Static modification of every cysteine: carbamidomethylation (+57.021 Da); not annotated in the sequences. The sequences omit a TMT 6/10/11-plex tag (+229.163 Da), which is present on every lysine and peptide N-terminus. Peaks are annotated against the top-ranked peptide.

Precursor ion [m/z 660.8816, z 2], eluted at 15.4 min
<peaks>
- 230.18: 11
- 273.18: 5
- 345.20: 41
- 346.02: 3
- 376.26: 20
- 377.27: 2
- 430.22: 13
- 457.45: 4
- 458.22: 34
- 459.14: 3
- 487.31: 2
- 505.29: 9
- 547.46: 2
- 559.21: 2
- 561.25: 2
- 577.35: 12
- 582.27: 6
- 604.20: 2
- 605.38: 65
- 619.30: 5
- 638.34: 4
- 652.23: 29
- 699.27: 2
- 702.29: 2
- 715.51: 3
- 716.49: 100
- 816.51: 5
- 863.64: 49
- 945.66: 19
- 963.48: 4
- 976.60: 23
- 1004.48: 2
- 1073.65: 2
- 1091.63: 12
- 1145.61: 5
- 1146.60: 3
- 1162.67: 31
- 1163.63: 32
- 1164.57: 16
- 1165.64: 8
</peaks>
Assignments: 376.26 is y1 +K | 505.29 is y2 +E | 619.30 is y3 +N | 716.49 is y4 +P | 863.64 is y5 +F | 976.60 is y6 +I | 345.20 is b1 +D | 458.22 is b2 +I | 605.38 is b3 +F | 702.29 is b4 +P | 816.51 is b5 +N | 945.66 is b6 +E | 487.31 is y2-18 | 430.22 is a2 | 577.35 is a3 | 652.23 is precursor-18^2 | 377.27 is y1 isotope | 459.14 is b2 isotope
Candidates, best first: {"DIFPNEK": "99%"}
Mods: only the fixed ones
Elemental formula: C55[13C]8H99N11[15N]2O17
Monoisotopic mass: 1319.7491 Da
Intensity explained: 73%
Backbone bonds with an ion: 6 of 6
Taxon: Homo sapiens
Stretches of unproven order: none

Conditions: Sample origin: Homo sapiens. Experimental condition: material: cell line lysate. Cleavage enzyme: trypsin. These are CID spectra acquired on Orbitrap Fusion. Expect fragment mass errors of up to 0.5 m/z.